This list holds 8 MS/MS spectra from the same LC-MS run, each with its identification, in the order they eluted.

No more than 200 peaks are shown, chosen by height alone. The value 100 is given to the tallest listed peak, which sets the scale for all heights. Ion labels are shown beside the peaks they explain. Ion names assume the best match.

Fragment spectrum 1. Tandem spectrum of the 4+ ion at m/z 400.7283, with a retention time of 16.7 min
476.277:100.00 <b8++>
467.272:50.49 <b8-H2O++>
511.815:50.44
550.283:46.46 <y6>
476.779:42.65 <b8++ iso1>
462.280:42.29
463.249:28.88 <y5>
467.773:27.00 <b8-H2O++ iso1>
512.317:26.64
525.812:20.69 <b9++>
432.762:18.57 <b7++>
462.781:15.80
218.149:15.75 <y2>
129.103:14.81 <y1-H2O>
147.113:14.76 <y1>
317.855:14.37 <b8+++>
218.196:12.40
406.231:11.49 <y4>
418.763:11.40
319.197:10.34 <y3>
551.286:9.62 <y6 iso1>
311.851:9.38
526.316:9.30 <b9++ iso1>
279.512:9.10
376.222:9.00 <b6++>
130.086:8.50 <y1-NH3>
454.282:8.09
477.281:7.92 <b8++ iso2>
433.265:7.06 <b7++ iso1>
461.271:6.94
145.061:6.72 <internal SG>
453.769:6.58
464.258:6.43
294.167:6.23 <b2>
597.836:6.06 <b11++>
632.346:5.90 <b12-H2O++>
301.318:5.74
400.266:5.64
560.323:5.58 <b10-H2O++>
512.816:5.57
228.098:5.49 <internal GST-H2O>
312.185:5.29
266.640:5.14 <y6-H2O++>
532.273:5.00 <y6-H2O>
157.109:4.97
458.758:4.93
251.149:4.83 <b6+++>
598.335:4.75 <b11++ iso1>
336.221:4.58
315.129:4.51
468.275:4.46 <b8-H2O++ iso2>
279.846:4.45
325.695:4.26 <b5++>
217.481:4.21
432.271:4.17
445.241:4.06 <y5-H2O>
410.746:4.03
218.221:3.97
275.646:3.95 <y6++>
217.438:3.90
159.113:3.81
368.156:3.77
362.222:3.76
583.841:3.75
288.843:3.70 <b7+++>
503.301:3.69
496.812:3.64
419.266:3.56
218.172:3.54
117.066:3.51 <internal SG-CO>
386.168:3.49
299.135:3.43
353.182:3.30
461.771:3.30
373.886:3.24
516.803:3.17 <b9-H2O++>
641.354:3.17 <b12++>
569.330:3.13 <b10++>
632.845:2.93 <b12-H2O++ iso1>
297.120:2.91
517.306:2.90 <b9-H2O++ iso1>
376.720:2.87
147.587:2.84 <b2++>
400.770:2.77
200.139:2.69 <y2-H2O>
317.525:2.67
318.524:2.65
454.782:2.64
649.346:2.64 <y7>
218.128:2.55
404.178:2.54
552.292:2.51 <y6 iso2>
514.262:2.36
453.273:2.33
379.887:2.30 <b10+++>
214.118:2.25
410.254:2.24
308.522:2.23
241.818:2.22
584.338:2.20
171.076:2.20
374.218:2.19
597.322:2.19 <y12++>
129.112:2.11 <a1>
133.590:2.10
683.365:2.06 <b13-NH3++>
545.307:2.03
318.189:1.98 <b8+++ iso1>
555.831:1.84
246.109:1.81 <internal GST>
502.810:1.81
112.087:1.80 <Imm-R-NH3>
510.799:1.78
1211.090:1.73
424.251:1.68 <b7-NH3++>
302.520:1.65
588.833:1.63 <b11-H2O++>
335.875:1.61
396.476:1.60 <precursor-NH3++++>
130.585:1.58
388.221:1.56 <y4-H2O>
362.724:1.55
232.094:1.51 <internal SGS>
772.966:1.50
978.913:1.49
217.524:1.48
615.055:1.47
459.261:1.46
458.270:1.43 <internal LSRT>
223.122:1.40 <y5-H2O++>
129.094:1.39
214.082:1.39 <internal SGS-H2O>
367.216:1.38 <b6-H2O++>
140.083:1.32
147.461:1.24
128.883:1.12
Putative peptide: RHLSRTISVSGSTAK
Confidence: 99%

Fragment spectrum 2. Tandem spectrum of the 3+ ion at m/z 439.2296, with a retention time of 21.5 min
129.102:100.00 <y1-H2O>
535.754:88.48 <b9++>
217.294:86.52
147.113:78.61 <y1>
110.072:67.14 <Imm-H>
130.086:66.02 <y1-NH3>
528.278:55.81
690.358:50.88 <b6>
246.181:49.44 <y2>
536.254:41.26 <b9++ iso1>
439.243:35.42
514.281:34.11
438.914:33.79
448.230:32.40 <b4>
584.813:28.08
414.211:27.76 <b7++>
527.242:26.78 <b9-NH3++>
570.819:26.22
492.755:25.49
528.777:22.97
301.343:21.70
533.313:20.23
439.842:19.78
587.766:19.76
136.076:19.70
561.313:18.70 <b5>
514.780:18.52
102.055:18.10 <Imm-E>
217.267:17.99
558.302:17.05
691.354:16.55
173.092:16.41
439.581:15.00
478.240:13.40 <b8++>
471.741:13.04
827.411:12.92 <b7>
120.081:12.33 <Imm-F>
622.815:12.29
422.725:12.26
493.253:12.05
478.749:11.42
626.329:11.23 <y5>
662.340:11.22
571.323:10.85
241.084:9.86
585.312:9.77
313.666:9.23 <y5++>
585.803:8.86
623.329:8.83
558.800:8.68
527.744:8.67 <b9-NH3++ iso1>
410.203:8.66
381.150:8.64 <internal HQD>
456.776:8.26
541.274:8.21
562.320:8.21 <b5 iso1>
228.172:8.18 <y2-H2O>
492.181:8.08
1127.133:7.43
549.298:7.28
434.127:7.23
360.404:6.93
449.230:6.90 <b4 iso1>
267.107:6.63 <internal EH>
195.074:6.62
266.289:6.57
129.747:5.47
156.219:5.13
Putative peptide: RFSGIEHQDVK
Confidence: 99%

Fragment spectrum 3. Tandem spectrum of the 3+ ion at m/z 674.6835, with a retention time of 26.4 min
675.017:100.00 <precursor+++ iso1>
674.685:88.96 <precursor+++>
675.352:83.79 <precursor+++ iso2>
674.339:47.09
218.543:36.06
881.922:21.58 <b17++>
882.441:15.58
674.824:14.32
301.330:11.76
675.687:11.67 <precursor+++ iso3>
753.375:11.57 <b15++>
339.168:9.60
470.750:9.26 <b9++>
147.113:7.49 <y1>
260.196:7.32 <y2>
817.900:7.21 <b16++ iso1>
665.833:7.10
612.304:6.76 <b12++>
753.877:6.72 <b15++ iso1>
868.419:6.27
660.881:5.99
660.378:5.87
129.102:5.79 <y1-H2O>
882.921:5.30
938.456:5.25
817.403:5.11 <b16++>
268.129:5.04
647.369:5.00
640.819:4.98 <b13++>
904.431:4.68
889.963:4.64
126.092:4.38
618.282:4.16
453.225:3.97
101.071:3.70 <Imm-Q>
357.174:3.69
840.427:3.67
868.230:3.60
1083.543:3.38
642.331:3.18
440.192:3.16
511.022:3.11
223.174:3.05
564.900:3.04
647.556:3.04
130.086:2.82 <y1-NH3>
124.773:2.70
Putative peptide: SRGPVGRTEPGEGPQQEIK
Confidence: 90%

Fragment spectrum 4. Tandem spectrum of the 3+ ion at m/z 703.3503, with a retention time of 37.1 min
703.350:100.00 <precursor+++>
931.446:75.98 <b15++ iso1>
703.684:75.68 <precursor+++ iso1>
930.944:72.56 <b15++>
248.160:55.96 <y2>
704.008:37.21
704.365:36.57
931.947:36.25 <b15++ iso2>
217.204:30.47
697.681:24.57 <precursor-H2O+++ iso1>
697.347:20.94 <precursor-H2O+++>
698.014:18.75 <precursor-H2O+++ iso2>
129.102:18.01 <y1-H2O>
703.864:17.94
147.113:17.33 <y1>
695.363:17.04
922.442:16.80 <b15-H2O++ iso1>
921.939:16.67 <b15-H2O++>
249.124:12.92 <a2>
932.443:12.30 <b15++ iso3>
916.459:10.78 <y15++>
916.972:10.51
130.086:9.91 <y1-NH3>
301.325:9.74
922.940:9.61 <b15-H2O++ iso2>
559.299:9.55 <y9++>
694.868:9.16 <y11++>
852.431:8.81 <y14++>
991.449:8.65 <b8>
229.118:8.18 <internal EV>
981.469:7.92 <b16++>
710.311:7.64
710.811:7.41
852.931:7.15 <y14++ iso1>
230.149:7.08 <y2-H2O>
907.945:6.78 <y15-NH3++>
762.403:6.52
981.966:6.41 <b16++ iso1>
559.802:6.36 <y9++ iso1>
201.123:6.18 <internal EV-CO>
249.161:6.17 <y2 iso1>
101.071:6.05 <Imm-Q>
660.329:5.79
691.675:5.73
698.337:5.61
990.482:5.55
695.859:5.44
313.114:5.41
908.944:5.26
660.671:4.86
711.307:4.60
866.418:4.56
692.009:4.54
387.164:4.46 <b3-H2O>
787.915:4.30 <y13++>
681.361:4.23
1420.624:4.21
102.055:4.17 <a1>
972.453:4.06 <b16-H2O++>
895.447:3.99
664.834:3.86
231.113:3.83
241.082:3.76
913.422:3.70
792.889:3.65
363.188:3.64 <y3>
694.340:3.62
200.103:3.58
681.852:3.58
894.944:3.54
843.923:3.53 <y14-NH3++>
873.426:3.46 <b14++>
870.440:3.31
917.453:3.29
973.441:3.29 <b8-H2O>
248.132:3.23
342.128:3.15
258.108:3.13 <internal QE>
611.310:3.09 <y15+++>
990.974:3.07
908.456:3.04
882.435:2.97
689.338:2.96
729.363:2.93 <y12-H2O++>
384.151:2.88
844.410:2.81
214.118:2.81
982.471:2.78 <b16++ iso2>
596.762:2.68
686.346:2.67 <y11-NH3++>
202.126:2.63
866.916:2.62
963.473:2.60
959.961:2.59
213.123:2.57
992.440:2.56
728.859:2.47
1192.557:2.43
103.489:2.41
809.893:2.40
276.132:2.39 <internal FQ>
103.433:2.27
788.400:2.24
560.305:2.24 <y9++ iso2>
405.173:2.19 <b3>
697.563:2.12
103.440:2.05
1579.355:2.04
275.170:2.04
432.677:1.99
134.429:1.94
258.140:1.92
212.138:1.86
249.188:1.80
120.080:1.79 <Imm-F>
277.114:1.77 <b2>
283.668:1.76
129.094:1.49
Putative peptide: EFQEVSRDTQRQLQDTK
Confidence: 99%

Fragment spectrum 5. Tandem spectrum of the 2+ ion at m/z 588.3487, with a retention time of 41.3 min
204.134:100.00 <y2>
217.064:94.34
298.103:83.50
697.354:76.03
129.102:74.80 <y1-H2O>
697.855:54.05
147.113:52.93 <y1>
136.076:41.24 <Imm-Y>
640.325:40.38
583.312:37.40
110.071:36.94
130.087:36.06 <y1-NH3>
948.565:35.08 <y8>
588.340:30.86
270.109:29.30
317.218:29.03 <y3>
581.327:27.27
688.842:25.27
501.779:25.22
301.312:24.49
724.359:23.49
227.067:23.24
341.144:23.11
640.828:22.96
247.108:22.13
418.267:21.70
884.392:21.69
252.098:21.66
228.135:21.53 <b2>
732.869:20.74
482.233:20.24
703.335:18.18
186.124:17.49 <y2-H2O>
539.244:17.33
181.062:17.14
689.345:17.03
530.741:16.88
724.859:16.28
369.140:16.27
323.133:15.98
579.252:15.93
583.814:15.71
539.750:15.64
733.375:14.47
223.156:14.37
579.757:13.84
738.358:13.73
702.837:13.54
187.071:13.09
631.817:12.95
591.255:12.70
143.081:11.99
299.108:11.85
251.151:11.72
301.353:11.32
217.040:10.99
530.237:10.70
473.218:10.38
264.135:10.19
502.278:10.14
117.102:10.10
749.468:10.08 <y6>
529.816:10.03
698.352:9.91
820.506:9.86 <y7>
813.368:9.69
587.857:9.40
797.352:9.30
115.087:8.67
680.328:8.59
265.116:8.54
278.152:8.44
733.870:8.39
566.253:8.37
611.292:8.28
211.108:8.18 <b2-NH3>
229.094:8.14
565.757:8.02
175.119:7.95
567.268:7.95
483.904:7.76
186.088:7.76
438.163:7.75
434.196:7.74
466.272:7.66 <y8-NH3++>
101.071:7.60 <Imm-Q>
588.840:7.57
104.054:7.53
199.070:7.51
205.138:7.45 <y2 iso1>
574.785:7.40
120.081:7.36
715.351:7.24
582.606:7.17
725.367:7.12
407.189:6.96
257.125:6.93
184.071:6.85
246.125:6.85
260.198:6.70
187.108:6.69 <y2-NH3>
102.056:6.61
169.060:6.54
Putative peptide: VQQAYRLLGK
Confidence: 99%

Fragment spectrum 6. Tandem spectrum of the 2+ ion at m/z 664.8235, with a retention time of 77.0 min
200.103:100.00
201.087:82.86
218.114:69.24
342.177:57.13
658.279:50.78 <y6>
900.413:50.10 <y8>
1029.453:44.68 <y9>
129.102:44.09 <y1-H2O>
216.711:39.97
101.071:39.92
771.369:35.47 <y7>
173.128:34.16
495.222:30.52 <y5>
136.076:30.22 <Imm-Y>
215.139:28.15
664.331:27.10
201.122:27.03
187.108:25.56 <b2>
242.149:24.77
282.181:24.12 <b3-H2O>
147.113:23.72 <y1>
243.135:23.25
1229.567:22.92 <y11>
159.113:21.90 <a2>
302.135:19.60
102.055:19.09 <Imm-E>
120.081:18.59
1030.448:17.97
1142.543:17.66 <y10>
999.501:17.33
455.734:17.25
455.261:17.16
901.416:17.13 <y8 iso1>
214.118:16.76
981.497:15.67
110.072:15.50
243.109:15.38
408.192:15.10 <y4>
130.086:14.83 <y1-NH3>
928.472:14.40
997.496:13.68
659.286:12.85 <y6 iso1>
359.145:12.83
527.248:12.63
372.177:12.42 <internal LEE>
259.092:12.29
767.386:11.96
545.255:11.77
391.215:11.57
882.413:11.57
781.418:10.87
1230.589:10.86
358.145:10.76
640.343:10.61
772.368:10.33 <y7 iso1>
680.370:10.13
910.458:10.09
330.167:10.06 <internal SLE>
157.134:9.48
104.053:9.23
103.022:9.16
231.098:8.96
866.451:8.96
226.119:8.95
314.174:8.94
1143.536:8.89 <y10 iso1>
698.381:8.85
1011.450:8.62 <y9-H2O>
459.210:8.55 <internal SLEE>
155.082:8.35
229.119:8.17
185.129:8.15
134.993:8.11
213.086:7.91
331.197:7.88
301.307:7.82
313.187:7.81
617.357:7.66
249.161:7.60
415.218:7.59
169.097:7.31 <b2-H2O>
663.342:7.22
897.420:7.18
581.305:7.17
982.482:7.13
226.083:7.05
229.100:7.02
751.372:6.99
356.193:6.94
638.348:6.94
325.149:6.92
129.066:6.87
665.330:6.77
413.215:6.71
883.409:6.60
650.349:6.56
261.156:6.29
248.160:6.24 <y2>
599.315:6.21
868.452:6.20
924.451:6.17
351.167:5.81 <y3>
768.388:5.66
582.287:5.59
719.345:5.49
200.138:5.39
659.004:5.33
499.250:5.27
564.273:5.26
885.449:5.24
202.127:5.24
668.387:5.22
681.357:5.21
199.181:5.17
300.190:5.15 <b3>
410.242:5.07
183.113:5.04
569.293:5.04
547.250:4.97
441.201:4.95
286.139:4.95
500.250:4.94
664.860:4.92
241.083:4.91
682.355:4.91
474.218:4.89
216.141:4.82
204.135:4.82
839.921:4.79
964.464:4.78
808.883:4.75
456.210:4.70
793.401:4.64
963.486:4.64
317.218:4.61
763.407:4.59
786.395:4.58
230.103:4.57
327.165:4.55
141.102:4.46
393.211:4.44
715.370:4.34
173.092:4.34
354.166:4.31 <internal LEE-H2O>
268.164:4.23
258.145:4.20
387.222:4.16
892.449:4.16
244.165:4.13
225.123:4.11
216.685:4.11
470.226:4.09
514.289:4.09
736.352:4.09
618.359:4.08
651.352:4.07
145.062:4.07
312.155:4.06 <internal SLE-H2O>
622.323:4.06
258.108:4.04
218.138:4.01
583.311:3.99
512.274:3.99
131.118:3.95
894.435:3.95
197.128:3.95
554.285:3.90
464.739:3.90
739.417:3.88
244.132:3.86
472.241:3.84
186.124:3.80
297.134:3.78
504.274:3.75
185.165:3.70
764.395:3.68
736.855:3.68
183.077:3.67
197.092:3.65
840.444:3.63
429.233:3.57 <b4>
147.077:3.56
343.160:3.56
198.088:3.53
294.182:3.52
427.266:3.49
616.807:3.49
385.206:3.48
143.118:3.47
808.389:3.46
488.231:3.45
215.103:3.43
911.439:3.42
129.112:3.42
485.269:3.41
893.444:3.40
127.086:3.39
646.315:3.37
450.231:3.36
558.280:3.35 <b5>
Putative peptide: VSLEEIYSGCTK
Confidence: 99%

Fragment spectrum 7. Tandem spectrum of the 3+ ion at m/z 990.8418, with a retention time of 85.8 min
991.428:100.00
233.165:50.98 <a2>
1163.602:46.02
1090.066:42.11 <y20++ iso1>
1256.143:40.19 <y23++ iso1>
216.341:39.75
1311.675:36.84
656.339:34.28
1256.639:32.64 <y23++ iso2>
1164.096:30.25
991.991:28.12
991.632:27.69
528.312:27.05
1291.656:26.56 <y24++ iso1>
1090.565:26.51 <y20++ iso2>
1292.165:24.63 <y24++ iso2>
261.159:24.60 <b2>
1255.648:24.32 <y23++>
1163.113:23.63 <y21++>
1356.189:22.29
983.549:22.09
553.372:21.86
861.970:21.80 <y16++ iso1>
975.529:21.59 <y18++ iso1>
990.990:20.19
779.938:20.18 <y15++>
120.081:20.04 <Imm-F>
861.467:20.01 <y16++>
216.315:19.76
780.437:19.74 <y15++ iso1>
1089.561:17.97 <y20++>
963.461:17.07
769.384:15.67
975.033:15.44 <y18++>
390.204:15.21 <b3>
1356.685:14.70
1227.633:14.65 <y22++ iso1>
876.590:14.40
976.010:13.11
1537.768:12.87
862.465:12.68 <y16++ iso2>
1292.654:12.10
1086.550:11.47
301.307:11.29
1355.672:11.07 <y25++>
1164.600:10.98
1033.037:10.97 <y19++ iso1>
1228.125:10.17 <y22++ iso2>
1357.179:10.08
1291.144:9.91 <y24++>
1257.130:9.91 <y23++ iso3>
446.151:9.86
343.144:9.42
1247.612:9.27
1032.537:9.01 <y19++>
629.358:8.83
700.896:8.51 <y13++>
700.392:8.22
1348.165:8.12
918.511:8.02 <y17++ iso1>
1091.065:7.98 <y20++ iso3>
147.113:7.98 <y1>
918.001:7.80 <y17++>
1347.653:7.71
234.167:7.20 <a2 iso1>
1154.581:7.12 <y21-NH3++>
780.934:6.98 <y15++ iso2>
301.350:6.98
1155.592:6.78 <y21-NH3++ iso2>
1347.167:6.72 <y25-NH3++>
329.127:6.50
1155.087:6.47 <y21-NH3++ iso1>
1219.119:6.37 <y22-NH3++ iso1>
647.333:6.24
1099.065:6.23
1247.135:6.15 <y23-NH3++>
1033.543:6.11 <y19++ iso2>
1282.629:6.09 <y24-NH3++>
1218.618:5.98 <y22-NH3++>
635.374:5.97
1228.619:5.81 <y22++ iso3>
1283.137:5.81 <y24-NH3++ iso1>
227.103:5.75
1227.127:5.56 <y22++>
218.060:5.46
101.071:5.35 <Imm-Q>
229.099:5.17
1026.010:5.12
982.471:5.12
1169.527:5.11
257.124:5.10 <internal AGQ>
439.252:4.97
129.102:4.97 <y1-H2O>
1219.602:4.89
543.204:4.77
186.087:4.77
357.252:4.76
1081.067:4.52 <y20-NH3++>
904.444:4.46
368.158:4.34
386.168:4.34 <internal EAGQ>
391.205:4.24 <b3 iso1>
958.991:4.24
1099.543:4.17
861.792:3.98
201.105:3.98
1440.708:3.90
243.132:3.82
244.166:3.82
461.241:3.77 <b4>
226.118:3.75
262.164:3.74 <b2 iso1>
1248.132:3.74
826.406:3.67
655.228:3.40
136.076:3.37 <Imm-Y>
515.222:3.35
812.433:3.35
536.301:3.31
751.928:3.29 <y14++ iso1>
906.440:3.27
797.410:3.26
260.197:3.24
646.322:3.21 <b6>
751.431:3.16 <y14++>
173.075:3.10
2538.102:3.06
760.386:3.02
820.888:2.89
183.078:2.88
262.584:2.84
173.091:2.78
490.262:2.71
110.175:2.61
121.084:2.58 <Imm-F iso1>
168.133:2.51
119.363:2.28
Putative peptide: FIEAGQFNDNLYGTSIQSVRAVAERGK
Confidence: 99%

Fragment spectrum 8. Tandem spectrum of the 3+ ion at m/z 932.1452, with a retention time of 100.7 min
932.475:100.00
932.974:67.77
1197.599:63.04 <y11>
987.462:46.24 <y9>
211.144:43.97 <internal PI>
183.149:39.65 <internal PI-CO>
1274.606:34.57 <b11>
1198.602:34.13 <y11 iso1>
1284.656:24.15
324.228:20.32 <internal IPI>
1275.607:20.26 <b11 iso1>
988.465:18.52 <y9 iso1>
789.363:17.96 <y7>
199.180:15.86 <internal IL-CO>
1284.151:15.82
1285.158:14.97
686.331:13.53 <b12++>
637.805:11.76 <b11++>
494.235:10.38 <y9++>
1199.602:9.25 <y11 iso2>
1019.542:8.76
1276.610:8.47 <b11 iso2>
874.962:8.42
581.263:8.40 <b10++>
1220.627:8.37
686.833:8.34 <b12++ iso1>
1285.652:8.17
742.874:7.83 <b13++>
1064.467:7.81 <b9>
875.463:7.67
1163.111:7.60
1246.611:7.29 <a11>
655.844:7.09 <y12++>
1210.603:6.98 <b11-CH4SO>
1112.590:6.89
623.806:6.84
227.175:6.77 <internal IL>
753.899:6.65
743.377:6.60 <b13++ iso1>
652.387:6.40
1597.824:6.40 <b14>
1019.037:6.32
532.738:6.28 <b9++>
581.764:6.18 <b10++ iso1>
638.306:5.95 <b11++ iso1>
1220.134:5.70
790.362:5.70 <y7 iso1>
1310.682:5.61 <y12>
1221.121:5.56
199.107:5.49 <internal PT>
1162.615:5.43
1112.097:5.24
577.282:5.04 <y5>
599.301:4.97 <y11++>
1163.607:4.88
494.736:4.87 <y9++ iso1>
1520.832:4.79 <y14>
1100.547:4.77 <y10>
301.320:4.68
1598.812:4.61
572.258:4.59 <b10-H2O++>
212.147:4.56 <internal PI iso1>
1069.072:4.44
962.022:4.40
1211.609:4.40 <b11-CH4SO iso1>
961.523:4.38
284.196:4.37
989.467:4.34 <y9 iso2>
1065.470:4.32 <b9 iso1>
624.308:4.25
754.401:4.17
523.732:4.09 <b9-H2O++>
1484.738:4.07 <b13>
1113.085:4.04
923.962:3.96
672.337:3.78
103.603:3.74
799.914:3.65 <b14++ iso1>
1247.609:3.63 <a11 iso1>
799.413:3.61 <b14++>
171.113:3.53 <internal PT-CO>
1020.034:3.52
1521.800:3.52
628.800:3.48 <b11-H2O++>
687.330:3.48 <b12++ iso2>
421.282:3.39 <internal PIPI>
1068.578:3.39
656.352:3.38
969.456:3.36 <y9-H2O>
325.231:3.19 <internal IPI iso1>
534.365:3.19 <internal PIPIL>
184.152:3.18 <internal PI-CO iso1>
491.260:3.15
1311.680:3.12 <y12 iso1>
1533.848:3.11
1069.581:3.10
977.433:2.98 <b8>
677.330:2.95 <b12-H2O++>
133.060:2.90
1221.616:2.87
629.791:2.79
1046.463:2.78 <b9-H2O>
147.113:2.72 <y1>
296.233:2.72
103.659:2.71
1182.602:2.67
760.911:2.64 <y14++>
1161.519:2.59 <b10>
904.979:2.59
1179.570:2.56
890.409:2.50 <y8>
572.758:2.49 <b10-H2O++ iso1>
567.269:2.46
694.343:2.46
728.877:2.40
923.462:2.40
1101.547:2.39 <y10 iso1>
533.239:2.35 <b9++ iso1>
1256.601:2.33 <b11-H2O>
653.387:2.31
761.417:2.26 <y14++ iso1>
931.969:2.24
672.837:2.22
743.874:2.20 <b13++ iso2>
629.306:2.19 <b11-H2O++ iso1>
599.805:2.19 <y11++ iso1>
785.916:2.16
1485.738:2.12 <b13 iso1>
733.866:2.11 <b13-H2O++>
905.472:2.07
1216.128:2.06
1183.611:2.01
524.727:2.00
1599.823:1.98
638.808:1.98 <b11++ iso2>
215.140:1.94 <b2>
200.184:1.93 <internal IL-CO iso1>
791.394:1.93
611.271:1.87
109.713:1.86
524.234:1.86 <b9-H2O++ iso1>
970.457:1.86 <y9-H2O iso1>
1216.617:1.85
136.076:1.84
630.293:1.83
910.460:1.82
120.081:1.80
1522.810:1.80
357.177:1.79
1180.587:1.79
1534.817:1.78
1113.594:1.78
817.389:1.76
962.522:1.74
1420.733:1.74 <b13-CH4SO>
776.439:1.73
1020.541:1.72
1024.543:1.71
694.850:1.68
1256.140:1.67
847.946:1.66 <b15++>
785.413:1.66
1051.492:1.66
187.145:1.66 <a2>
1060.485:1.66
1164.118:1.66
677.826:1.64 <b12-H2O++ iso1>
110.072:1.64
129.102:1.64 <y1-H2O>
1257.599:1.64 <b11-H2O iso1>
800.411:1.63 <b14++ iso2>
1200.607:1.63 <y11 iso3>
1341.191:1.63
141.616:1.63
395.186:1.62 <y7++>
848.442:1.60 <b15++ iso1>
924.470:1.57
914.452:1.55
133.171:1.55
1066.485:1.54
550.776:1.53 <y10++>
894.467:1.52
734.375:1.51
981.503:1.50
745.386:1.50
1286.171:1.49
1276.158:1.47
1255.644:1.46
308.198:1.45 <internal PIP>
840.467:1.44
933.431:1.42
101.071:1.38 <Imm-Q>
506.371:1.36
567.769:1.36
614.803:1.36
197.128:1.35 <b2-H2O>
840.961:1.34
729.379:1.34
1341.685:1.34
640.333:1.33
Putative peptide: LTQDSRM[Oxidation]ESPIPILPLPTPDAETEK
Confidence: 99%

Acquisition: This sample is of Mus musculus origin. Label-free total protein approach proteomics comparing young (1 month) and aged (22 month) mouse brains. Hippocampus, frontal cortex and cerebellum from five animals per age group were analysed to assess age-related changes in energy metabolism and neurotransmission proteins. The proteins were cleaved with trypsin. MS/MS on Q Exactive HF, fragmentation by HCD.